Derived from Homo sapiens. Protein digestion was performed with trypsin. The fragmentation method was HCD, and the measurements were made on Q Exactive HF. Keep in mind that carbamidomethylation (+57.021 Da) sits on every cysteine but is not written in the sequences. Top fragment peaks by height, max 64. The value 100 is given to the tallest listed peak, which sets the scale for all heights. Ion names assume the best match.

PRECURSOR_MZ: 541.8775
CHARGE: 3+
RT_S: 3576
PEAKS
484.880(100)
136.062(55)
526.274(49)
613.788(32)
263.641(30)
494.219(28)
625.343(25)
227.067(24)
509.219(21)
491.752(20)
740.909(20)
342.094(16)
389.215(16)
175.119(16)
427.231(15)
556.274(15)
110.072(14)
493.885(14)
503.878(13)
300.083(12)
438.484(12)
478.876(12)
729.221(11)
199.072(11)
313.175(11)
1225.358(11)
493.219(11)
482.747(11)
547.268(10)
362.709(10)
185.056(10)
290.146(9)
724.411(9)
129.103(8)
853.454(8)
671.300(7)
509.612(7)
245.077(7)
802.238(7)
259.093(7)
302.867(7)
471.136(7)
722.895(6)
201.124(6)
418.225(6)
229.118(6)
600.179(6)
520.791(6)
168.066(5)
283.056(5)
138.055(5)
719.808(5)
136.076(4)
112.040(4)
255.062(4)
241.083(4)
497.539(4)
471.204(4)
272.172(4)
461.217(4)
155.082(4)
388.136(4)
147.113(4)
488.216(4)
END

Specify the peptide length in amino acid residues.
A total of 13 residues.

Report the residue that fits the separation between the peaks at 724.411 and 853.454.
Delta = 129.043; match: glutamate (E) (residue mass 129.043).

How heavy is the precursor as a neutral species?
Subtract 1.00728 from the m/z and multiply the result by 3: 1622.611 Da.

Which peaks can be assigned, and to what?
ion	m/z
y1	175.12
y2	290.15
y3	389.22
y4	526.27
y4^2	263.64
y5	625.34
y5^2	313.18
y6	724.41
y6^2	362.71
y7	853.45
y7^2	427.23
y8^2	491.75
y9^2	556.27
y10^2	613.79
y11^2	671.30
y7-H2O^2	418.23
y8-H2O^2	482.75
y9-H2O^2	547.27
b2-H3PO4	185.06
b3-H3PO4	300.08
b7-H3PO4	802.24
parent-H3PO4^3	509.22
int(EV-CO)	201.12
int(DE-H2O)	227.07
int(EV)	229.12
int(EE-H2O)	241.08
int(DE)	245.08
int(EE)	259.09
int(EEE)	388.14
imm(H)	110.07

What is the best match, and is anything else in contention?
#1 DS(+79.97)DDEEEVVHVDR (99%)

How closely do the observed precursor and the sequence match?
The calculated m/z equals 541.8772; accordingly, the error equals +0.6 ppm.